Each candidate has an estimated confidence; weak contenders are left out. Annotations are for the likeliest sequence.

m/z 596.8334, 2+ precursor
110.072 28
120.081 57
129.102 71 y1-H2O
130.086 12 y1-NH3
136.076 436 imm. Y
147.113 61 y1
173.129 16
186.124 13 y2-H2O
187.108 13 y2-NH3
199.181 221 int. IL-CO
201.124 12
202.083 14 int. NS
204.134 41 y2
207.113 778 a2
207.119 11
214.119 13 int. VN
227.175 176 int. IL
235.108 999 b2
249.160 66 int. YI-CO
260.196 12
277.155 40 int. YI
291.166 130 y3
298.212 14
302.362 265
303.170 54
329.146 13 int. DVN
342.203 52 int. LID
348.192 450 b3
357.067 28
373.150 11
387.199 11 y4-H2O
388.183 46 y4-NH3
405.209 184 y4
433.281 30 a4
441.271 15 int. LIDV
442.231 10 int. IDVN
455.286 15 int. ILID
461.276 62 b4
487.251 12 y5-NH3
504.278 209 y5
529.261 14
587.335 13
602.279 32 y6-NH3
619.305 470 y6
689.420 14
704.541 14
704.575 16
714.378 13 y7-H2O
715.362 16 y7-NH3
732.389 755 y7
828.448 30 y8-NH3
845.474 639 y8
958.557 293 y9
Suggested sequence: AYILIDVNSGK
Conf.: 99%
Modifications: none
Calculated monoisotopic mass: 1191.6499 Da
Mass error: +1.9 ppm
Explained intensity: 92%
Bond coverage: 9 of 10
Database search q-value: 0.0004

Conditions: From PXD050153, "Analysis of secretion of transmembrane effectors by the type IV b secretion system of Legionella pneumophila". The sample is from Legionella pneumophila. enzyme=trypsin. Data were collected with HCD fragmentation on Q Exactive.